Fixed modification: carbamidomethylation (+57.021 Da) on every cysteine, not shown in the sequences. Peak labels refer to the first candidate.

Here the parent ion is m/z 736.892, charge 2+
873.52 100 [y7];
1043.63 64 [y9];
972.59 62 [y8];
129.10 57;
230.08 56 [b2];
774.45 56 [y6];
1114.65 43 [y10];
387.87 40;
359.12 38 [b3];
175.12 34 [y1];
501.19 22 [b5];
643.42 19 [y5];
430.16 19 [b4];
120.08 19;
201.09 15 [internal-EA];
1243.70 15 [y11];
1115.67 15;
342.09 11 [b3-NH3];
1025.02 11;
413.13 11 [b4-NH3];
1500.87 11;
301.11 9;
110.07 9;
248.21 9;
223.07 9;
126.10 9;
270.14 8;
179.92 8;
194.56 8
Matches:
1. NDEAAVVMLELLR - 99%
Mods: none; Molecular formula: C63H109N17O21S; Share of listed intensity explained: 72%; Bond coverage: 8 of 12; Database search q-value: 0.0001

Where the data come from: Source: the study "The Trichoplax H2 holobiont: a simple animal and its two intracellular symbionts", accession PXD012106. Sample species: Trichoplax sp. H2. Sample conditions: material: whole animals. The protease used was trypsin. The peptide ions were fragmented by HCD; the mass spectrometer was Q Exactive.